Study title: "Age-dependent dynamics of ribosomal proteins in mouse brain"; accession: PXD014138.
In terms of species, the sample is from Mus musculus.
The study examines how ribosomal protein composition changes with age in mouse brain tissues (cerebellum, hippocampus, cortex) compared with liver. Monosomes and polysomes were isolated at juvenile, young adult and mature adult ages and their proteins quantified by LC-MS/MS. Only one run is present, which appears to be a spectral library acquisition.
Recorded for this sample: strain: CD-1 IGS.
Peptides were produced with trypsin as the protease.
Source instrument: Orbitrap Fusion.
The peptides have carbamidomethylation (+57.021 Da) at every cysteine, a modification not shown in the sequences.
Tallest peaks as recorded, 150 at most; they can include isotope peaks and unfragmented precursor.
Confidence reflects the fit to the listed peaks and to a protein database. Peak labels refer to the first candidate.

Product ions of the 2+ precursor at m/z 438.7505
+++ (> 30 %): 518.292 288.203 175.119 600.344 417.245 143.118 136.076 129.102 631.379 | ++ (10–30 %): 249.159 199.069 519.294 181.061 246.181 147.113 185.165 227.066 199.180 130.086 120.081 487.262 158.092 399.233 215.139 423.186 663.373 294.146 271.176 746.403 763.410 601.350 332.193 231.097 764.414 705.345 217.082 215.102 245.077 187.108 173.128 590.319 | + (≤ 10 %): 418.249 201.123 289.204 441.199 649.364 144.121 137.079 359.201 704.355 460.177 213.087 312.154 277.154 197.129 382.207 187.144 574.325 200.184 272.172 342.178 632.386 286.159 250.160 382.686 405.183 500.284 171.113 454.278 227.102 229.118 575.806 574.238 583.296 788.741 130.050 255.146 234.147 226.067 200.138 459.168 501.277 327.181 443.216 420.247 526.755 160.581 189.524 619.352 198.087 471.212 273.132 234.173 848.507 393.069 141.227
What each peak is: {"175.119": "y1 +R", "272.172": "y2 +P", "359.201": "y3 +S", "487.262": "y4 +Q", "600.344": "y5 +L", "763.410": "y6 +Y", "382.207": "y6^2+", "277.154": "b2 +LY", "518.292": "b4 +LQ", "158.092": "y1-NH3", "255.146": "y2-NH3", "342.178": "y3-NH3", "500.284": "b4-H2O", "501.277": "b4-NH3", "249.159": "a2", "136.076": "imm. Y", "137.079": "imm. Y isotope", "250.160": "a2 isotope", "519.294": "b4 isotope", "601.350": "y5 isotope", "764.414": "y6 isotope"}
Suggested sequence: LYLQSPR
Reliability: 99%
Close rivals: none close
Formula: C40H65N11O11 | Theoretical neutral mass: 875.4865 Da | Error: -0.1 ppm | Share of listed intensity explained: 32% | Cleavages seen: 6 of 6 | From protein: Plakophilin-4 (Pkp4, Q68FH0) | Position in protein: 1129-1135